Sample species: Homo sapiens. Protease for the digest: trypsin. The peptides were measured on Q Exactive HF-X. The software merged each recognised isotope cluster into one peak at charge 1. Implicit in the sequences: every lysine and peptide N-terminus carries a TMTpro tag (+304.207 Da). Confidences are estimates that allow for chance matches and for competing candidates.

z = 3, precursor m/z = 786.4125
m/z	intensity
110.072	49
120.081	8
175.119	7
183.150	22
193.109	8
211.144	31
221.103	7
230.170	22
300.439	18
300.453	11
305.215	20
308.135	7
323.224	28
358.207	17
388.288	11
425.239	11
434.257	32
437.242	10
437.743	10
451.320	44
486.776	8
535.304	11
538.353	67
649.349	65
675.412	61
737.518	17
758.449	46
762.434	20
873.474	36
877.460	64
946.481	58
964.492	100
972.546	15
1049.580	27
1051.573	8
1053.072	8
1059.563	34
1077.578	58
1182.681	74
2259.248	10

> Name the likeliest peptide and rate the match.
ETNLDSLPLVDT(+79.97)HSK, very strong

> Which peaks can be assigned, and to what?
imm. H at 110.07 | internal LP-CO at 183.15 | internal LP at 211.14 | cleaved tag at 305.22 | internal PLVD at 425.24 | b1 at 434.26 | y5-H3PO4++ at 437.24 | y5-H3PO4++ 13C at 437.74 | y1 at 451.32 | y6-H3PO4++ at 486.78 | b2 at 535.30 | y2 at 538.35 | b3 at 649.35 | y3 at 675.41 | y4-H3PO4 at 758.45 | b4 at 762.43 | y5-H3PO4 at 873.47 | b5 at 877.46 | b6-H2O at 946.48 | b6 at 964.49 | y6-H3PO4 at 972.55 | a7 at 1049.58 | b7-H2O at 1059.56 | b7 at 1077.58 | y8-H3PO4 at 1182.68

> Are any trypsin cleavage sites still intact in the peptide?
It has none.

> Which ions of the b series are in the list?
b1, b2, b3, b4, b5, b6 and b7.